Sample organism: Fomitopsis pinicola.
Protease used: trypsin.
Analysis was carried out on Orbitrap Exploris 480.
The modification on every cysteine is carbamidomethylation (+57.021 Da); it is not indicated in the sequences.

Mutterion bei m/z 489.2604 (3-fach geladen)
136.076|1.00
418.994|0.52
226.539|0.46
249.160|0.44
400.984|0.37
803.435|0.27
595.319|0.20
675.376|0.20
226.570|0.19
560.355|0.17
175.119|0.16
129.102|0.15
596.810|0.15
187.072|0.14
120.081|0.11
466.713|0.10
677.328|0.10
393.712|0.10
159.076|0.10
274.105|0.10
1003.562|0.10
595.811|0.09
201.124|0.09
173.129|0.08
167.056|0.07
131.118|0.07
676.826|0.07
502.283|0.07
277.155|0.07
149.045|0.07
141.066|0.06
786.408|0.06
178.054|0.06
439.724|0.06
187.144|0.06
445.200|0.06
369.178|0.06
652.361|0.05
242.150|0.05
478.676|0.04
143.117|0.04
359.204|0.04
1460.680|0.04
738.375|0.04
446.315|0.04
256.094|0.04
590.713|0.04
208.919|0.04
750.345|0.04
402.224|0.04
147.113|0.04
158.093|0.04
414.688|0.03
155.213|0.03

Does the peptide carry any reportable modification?
The answer is no.

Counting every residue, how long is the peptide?
13 residues in total.

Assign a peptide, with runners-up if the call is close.
YLGESLQDGSLKR
How sure: secure

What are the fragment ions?
136.08 imm Y, 249.16 a2, 803.44 y7, 595.32 y11 2+, 675.38 y6, 560.36 y5, 175.12 y1, 187.07 GE internal, 393.71 y7-NH3 2+, 159.08 GE-CO internal, 274.11 GES internal, 1003.56 y9, 201.12 SL internal, 173.13 SL-CO internal, 502.28 y9 2+, 277.16 b2, 786.41 y7-NH3, 242.15 LQ internal, 256.09 GES-H2O internal, 402.22 y7 2+, 158.09 y1-NH3